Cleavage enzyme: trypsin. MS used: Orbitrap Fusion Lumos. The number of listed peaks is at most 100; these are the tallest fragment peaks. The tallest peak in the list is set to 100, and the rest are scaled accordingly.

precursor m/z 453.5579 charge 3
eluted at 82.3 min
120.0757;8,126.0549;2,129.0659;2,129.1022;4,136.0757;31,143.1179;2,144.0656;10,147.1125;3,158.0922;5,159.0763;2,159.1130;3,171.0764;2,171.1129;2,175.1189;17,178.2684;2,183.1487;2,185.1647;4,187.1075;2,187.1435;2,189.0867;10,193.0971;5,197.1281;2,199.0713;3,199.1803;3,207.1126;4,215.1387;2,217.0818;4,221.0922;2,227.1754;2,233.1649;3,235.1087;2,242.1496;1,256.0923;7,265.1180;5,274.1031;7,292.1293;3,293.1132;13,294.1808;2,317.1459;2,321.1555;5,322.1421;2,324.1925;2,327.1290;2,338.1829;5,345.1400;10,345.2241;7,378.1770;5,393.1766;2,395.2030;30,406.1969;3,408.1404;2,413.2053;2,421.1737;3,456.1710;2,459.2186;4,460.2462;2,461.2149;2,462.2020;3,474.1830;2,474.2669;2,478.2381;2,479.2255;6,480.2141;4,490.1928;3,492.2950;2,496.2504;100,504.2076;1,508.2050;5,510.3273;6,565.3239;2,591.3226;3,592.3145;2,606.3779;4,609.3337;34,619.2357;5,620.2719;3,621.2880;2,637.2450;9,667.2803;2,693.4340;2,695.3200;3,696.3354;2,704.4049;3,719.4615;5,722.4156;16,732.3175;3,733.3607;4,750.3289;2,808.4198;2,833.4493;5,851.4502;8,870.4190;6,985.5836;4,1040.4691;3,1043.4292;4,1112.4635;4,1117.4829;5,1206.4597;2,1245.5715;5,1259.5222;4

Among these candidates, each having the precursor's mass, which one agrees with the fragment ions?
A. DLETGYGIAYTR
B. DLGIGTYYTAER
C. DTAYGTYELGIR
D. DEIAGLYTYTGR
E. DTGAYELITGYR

Choice E, DTGAYELITGYR. Match counts for b and y ions: 1 for A, 1 for B, 6 for C, 2 for D and 12 for E.

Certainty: 99%
Labelled peaks: GA internal (129.0659), imm. Y (136.0757), y1-NH3 (158.0922), TG internal (159.0763), y1 (175.1189), IT-CO internal (187.1435), a2 (189.0867), GY-CO internal (193.0971), IT-H2O internal (197.1281), b2-H2O (199.0713), LI-CO internal (199.1803), AY-CO internal (207.1126), IT internal (215.1387), b2 (217.0818), GY internal (221.0922), LI internal (227.1754), AY internal (235.1087), b3-H2O (256.0923), YE-CO internal (265.1180), b3 (274.1031), GAY internal (292.1293), YE internal (293.1132), a4 (317.1459), y2-NH3 (321.1555), TGY internal (322.1421), b4-H2O (327.1290), y2 (338.1829), b4 (345.1400), y3-NH3 (378.1770), TGAY internal (393.1766), y3 (395.2030), YEL internal (406.1969), GAYE internal (421.1737), y4-H2O (478.2381), y4-NH3 (479.2255), b5-H2O (490.1928), y4 (496.2504), b5 (508.2050), y5-H2O (591.3226), y5 (609.3337), b6-H2O (619.2357), b6 (637.2450), y6-H2O (704.4049), y6 (722.4156), b7-H2O (732.3175), b7 (750.3289), y7-H2O (833.4493)